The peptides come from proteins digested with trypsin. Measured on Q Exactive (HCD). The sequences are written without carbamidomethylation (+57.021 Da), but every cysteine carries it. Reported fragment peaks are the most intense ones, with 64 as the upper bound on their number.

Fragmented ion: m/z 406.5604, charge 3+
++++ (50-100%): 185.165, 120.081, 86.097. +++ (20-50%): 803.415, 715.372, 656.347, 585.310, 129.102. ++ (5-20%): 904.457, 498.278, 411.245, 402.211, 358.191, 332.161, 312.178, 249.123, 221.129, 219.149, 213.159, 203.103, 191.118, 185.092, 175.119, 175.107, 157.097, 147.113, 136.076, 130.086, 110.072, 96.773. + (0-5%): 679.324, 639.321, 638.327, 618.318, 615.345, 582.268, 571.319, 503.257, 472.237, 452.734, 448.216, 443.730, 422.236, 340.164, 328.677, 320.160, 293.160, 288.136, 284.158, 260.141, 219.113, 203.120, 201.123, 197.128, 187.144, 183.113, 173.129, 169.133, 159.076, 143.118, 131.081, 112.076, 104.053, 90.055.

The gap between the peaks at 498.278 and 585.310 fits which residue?
Observed 87.032, residue mass 87.032, matched to serine (S).

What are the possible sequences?
1) IVTTFASSVHR: 99%

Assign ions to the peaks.
175.119 y1; 312.178 y2; 411.245 y3; 498.278 y4; 585.310 y5; 293.160 y5^2; 656.347 y6; 328.677 y6^2; 803.415 y7; 402.211 y7^2; 904.457 y8; 452.734 y8^2; 503.257 y9^2; 213.159 b2; 639.321 y6-NH3; 320.160 y6-NH3^2; 443.730 y8-H2O^2; 615.345 b6-H2O; 185.165 a2; 131.081 AS-CO internal; 159.076 AS internal; 173.129 VT-CO internal; 175.107 TT-CO internal; 183.113 VT-H2O internal; 185.092 TT-H2O internal; 191.118 FA-CO internal; 201.123 VT internal; 203.103 TT internal; 219.113 FA internal; 221.129 TF-CO internal; 249.123 TF internal; 86.097 immonium L/I; 110.072 immonium H; 120.081 immonium F

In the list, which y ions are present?
y1, y2, y3, y4, y5, y6, y7, y8 and y9.